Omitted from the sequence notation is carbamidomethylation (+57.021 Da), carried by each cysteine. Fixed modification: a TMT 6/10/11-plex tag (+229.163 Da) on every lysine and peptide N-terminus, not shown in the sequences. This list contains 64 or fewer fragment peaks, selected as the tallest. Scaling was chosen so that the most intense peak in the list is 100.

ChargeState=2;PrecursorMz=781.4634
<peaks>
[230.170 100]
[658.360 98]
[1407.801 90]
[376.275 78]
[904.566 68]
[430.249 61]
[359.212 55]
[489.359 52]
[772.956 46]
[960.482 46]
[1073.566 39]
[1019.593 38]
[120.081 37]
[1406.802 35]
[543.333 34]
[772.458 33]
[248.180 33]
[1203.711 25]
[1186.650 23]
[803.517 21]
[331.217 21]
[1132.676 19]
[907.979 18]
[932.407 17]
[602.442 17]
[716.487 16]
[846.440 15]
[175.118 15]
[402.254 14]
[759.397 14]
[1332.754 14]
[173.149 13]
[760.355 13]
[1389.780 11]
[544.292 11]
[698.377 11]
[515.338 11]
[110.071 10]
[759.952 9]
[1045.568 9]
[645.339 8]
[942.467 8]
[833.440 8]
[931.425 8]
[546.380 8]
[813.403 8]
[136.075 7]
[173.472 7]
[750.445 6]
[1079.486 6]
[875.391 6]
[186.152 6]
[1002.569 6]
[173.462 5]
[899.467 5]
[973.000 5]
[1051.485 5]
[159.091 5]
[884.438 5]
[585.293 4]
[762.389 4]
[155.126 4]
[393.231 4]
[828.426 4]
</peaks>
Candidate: EAIDTSNILK
Match confidence: 0.99
Competing matches: none
Monoisotopic mass: 1560.9129 Da
Mass error: -0.4 ppm
Matched intensity: 67%
Backbone bonds with an ion: 9 of 9
From protein: Uncharacterized protein (CTHT_0021380, G0S3I5)
Residues: 182-191
Taxon: Chaetomium thermophilum
Observed mass: 1560.912 Da
Peak identities:
<peaks>
[230.170 100] whole tag
[658.360 98] b4+
[1407.801 90] unknown
[376.275 78] y1+
[904.566 68] y6+
[430.249 61] b2+
[359.212 55] b1+
[489.359 52] y2+
[772.956 46] precursor-NH3++
[960.482 46] b7+
[1073.566 39] b8+
[1019.593 38] y7+
[120.081 37] unknown
[1406.802 35] unknown
[543.333 34] b3+
[772.458 33] precursor-H2O++
[248.180 33] unknown
[1203.711 25] y9+
[1186.650 23] b9+
[803.517 21] y5+
[331.217 21] a1+
[1132.676 19] y8+
[907.979 18] unknown
[932.407 17] unknown
[602.442 17] y3+
[716.487 16] y4+
[846.440 15] b6+
[175.118 15] unknown
[402.254 14] a2+
[759.397 14] unknown
[1332.754 14] unknown
[173.149 13] unknown
[760.355 13] unknown
[1389.780 11] unknown
[544.292 11] unknown
[698.377 11] unknown
[515.338 11] a3+
[110.071 10] unknown
[759.952 9] unknown
[1045.568 9] a8+
[645.339 8] unknown
[942.467 8] b7-H2O+
[833.440 8] unknown
[931.425 8] unknown
[546.380 8] unknown
[813.403 8] unknown
[136.075 7] unknown
[173.472 7] unknown
[750.445 6] unknown
[1079.486 6] unknown
[875.391 6] unknown
[186.152 6] unknown
[1002.569 6] y7-NH3+
[173.462 5] unknown
[899.467 5] unknown
[973.000 5] unknown
[1051.485 5] unknown
[159.091 5] unknown
[884.438 5] unknown
[585.293 4] unknown
[762.389 4] unknown
[155.126 4] unknown
[393.231 4] unknown
[828.426 4] b6-H2O+
</peaks>
Apparently also in the isolation window: AENTDNGFVEPNKFNTADIICHR (4+, m/z 780.89): y1+ 175.118, b3+ 544.292, y4+ 585.293, b4+ 645.339, y5+ 698.377, y6+ 813.403, y7+ 884.438, b7+ 931.425

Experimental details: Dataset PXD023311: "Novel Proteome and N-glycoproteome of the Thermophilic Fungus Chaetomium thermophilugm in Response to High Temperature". This sample is of Thermochaetoides thermophila origin. Sample details: strain: CGMCC 3.17990; material: mycelium; medium: CCM medium; time: 3 days growth; temperature: 30, 50 and 55 °C mixed in one TMT set; fraction: 17. The enzyme used for digestion was trypsin. Which instrument and fragmentation? Q Exactive Plus and HCD.